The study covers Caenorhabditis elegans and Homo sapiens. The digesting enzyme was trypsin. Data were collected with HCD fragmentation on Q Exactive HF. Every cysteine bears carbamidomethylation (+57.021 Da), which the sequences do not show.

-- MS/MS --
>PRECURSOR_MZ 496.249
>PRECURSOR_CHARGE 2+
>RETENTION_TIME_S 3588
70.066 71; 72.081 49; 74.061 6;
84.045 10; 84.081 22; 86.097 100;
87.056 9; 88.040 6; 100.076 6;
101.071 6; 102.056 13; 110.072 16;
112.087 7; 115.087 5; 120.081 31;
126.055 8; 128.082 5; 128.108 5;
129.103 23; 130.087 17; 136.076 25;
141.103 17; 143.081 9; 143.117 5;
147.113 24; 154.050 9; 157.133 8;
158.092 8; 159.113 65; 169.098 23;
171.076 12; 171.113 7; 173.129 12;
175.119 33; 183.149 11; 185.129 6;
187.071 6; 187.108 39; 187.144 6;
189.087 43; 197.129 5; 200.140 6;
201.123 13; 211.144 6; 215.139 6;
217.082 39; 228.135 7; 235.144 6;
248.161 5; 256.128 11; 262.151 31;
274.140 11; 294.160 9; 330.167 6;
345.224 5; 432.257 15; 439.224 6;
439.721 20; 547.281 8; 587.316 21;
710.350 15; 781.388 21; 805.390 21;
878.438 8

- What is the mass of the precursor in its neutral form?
  With 1.00728 as the proton mass, (m/z − 1.00728) × 2 = 990.483 Da.

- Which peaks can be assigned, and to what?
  {"175.119": "y1", "262.151": "y2", "587.316": "y5", "294.160": "y5^2", "805.390": "y7", "187.108": "b2", "274.140": "b3", "158.092": "y1-NH3", "169.098": "b2-H2O", "256.128": "b3-H2O", "159.113": "a2", "183.149": "int PL-CO", "211.144": "int PL", "70.066": "immonium P", "72.081": "immonium V", "86.097": "immonium L/I", "88.040": "immonium D", "112.087": "immonium R-NH3"}

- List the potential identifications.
  SVSMPLDSR
Confidence in the match: secure
Other possibilities: -

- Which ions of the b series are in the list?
  b2 and b3.